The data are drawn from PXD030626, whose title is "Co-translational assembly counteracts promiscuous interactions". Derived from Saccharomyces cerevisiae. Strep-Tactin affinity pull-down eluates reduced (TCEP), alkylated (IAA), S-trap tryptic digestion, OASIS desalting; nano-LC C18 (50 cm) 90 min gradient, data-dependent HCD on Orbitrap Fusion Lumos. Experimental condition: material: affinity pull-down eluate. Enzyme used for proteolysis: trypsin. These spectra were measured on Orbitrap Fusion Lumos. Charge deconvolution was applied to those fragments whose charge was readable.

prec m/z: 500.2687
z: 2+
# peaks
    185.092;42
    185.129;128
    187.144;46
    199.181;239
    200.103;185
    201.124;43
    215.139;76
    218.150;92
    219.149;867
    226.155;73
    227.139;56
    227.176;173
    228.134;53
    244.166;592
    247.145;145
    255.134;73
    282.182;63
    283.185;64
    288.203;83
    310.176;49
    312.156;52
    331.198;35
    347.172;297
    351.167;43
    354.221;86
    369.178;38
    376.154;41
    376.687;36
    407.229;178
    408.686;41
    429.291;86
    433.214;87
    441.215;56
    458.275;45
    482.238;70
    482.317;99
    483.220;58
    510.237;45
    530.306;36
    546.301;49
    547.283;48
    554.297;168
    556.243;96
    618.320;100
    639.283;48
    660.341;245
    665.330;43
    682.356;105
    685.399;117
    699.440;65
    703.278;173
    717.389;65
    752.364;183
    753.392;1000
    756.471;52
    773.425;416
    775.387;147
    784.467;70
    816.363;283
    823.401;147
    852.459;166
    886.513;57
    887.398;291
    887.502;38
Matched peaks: 244.17 [y2 +PK], 407.23 [y3 +Y], 554.30 [y4 +F], 682.36 [y5 +Q], 753.39 [y6 +A], 852.46 [y7 +V], 247.15 [b2 +FV], 226.16 [y2-H2O], 227.14 [y2-NH3], 665.33 [y5-NH3], 219.15 [a2], 347.17 [int AQF], 510.24 [int AQFY]
Putative peptide: FVAQFYPK
ID confidence: secure, 99%
PTMs: none
Calculated monoisotopic mass: 998.5226 Da
Cleavages seen: 6 of 7
Protein: 18S rRNA (guanine(1575)-N(7))-methyltransferase (BUD23, P25627)
Position in protein: 154-161
Species: Saccharomyces cerevisiae